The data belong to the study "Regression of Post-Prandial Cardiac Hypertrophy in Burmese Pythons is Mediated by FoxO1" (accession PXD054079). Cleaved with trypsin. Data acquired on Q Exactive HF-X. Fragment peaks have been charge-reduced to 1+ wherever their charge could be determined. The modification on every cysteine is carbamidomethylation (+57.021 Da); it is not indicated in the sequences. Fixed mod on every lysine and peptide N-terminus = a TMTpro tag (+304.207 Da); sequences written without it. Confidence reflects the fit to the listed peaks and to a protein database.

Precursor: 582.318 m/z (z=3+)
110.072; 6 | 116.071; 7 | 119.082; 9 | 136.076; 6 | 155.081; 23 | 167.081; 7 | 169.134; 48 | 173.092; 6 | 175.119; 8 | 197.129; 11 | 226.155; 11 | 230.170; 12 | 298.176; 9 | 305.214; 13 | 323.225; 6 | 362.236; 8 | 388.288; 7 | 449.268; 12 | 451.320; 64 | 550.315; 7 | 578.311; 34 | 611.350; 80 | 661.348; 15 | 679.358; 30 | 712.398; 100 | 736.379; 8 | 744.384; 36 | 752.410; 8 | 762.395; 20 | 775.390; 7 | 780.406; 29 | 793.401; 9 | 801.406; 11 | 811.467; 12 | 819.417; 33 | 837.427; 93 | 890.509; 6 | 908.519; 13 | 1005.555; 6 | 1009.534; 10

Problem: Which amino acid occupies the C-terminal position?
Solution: K, lysine.

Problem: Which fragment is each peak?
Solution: 155.08 = int(GP); 169.13 = int(PV-CO); 197.13 = int(PV); 298.18 = int(PVT); 305.21 = whole tag; 362.24 = b1; 449.27 = b2; 451.32 = y1; 550.32 = a3; 578.31 = b3; 611.35 = y2; 661.35 = b4-H2O; 679.36 = b4; 712.40 = y3; 752.41 = a5; 762.40 = b5-H2O; 780.41 = b5; 811.47 = y4; 819.42 = b6-H2O; 837.43 = b6; 890.51 = y5-H2O; 908.52 = y5

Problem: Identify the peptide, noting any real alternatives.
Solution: GSETTGPVTCK - 0.99

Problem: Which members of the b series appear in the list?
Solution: b1, b2, b3, b4, b5 and b6.

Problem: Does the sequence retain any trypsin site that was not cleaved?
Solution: Zero missed sites.

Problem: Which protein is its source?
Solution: Titin (TTN, A0A9F5I8Y1), residues 28321 to 28331.

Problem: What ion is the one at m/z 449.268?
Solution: m/z 449.268 is identified as b2, representing the first 2 residues (GS), charge 1+.